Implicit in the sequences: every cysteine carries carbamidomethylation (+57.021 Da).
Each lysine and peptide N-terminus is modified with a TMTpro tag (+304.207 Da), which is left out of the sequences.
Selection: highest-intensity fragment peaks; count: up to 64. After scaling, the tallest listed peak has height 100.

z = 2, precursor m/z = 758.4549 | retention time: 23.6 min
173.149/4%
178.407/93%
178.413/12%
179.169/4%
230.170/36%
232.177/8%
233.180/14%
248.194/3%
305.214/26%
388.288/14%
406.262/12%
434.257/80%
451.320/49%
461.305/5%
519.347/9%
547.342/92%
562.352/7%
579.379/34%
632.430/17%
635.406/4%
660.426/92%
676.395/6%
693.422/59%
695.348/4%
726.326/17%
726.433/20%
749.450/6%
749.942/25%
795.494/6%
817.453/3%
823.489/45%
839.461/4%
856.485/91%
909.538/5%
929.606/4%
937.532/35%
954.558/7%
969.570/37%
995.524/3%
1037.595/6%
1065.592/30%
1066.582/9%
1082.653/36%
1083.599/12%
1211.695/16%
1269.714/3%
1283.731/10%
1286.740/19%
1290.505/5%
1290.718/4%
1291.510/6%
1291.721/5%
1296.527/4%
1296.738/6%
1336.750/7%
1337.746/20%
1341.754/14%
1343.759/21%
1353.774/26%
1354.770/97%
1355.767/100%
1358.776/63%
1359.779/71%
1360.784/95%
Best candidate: ELIYNQK
Probability: 99%
Mods: only the fixed ones
Monoisotopic mass: 1514.8954 Da
Bonds covered: 6 of 6
Observed mass: 1514.895 Da
Order not fixed by the main ion series: none
Labelled peaks:
- b3, 660.426
- b2, 547.342
- y4, 856.485
- b1, 434.257
- y3, 693.422
- y1, 451.320
- b4, 823.489
- y5, 969.570
- y6, 1082.653
- b5, 937.532
- y2, 579.379
- b6, 1065.592
- intact tag, 305.214
- precursor-NH3^2, 749.942
- a3, 632.430
- a1, 406.262
- a2, 519.347
- y2-NH3, 562.352
- a4, 795.494
- precursor-H2O^2, 749.450
- y3-NH3, 676.395
- a6, 1037.595
- a5, 909.538
- y4-NH3, 839.461

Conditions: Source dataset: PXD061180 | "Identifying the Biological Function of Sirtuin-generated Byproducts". Organism(s): Homo sapiens. The sample: strain: HCT116; material: cell lysate; extract: soluble fraction after 48-58 °C heat gradient; multiplexed treatments: water control, O-acetyl-ADP-ribose, ADP-ribose, nicotinamide, NAD, AMP (1 mM each). The peptides come from proteins digested with trypsin. How were the spectra acquired? On Orbitrap Fusion Lumos, using HCD.